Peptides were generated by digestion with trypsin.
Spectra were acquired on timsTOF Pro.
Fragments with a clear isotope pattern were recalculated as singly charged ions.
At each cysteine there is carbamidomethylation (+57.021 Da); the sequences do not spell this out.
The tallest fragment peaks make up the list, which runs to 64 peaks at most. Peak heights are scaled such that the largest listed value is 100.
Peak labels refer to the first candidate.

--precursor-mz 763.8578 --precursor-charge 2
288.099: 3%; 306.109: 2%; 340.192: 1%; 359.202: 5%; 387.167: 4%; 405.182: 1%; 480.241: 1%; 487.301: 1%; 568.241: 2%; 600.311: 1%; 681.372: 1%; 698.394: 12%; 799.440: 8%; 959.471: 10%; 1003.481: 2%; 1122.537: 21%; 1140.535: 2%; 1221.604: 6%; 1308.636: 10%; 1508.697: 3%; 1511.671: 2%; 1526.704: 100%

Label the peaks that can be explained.
precursor 1526.704
y(9) 1122.537
y(6) 698.394
y(8) 959.471
y(11) 1308.636
y(7) 799.440
y(10) 1221.604
y(3) 359.202
b(4)-H2O 387.167
b(3)-H2O 288.099
b(3) 306.109
b(5) 568.241
b(4) 405.182
y(4) 487.301
y(6)-NH3 681.372
y(8)^2 480.241

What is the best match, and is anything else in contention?
SMSVYCTPNKPSR [secure, 99%]

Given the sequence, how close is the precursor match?
Calculated m/z: 763.8581; error: -0.4 ppm.

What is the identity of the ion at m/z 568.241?
At m/z 568.241: b(5), corresponding to the first 5 residues (SMSVY), charge 1+.